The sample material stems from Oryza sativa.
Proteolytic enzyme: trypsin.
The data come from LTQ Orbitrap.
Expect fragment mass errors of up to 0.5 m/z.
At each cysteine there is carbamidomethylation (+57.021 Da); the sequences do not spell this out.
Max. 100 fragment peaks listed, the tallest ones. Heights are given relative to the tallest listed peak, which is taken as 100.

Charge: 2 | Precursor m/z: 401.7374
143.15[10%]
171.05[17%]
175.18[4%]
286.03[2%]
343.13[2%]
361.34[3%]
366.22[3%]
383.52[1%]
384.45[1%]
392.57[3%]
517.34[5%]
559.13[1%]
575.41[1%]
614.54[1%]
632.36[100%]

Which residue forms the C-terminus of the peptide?
Lysine, symbol K.

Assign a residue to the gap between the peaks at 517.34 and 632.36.
A difference of 115.02 is observed; it matches aspartate (D), residue mass 115.03.

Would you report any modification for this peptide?
Modifications to report: none.

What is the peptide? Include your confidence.
AVDGVTLK - 0.99

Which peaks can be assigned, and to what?
- a2, 143.15
- b2, 171.05
- y3, 361.34
- y7(2+), 366.22
- precursor-18(2+), 392.57
- y5, 517.34
- y6, 632.36

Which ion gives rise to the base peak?
The ion y6 gives the peak at m/z 632.36; it corresponds to the last 6 residues (DGVTLK), charge 1+.